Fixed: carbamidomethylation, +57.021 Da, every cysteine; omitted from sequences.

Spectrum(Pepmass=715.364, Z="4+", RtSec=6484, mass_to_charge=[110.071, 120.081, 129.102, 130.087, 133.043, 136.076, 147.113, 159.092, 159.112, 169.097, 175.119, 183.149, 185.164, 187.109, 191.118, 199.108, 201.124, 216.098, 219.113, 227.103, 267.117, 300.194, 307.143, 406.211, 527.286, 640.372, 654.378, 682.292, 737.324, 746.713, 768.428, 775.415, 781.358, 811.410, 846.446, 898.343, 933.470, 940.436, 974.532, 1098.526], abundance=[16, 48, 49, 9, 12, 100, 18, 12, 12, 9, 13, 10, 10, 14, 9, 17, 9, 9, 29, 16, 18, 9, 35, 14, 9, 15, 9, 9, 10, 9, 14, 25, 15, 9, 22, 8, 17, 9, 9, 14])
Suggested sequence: YMATSQVLVPSKDVLQGTEEYLVCK
Estimated probability: 90%
Alternatives: none
Mods: only the fixed ones | Molecular formula: C126H204N30O41S2 | Theoretical neutral mass: 2857.4242 Da | Share of listed intensity explained: 50% | Backbone bonds with an ion: 9 of 24 | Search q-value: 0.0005 | Stretches of unproven order: Y1-Q6, L8-V9, P10-Q16, G17-T18, E20-L22
Ions assigned: y1-H2O+ (129.102); y1-NH3+ (130.087); immonium C(cam) (133.043); immonium Y (136.076); y1+ (147.113); a2+ (267.117); y2+ (307.143); y3+ (406.211); int PSKDV (527.286); int PSKDVL (640.372); b6+ (682.292); b7+ (781.358); y6+ (811.410); y16++ (933.470); y7+ (940.436); y9+ (1098.526)

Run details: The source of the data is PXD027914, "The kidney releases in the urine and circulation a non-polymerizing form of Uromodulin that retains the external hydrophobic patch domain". The sample was taken from Homo sapiens. Recorded for this sample: material: urine; method: Orbitrap Exploris 480, FAIMS 3 compensation voltages, 180 min gradient. Cleavage enzyme: trypsin. Fragmentation used: HCD.